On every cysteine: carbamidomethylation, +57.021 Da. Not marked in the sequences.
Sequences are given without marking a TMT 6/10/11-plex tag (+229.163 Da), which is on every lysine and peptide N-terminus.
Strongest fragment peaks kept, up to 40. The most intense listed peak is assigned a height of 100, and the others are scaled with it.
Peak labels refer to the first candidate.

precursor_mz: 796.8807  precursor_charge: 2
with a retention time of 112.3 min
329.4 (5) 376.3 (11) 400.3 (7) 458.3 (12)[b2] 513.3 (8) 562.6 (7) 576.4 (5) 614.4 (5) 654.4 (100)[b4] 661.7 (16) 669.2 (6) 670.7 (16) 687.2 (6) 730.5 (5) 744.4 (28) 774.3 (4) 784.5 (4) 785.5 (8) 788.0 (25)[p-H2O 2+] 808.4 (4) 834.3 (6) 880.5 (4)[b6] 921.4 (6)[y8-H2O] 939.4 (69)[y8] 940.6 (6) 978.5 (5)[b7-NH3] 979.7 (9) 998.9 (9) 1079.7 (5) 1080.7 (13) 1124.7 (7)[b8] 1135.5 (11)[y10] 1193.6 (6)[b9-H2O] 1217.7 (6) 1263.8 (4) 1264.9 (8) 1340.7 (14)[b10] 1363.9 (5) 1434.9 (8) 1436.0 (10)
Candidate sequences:
1. EVPVPEDESEFS 0.90
Modified residues: only the fixed ones
Formula: C67[13C]4H106N13[15N]O27
Precursor error: +0.8 ppm
Matched intensity: 53%
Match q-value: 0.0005
Protein match: GTP-binding nuclear protein (PAPYR_169, A0ABQ8UYU6)
Precursor neutral mass: 1591.747 Da
Specificity: one end was not made by the enzyme

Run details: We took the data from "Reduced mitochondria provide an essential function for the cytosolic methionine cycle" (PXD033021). The origin of the sample is Paratrimastix pyriformis. Digest: trypsin. Tandem mass spectra were obtained on Orbitrap Fusion by means of CID fragmentation. MS2 resolution: low (0.5 m/z tolerance).